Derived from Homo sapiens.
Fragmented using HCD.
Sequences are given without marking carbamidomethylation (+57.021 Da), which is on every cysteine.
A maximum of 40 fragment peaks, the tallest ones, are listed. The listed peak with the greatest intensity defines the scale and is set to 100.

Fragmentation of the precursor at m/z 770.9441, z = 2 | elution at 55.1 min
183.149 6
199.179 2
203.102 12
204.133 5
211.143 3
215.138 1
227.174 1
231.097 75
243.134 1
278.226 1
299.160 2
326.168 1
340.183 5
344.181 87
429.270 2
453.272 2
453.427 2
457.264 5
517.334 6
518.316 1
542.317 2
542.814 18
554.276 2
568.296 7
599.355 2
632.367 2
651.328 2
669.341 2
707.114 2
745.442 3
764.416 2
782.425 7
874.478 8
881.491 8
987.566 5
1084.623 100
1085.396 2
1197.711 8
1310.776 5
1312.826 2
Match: TELLPIELDTLVGK, confident, 99%
PTMs: none
Chemical formula: C70H121N15O23
Intensity explained: 92%
Organism: Homo sapiens
Measured neutral mass: 1539.874 Da
Marked peaks:
- 183.15: int LP-CO
- 199.18: int LL-CO
- 203.10: a2
- 204.13: y2
- 211.14: int LP
- 215.14: int TL
- 227.17: int LL
- 231.10: b2
- 243.13: int EL
- 326.17: b3-H2O
- 340.18: int PIE
- 344.18: b3
- 429.27: a4
- 453.27: int ELLP
- 457.26: b4
- 517.33: y5
- 542.81: y10²⁺
- 568.30: int PIELD
- 599.36: y11²⁺
- 632.37: y6
- 669.34: int PIELDT
- 745.44: y7
- 874.48: y8
- 987.57: y9
- 1084.62: y10
- 1197.71: y11
- 1310.78: y12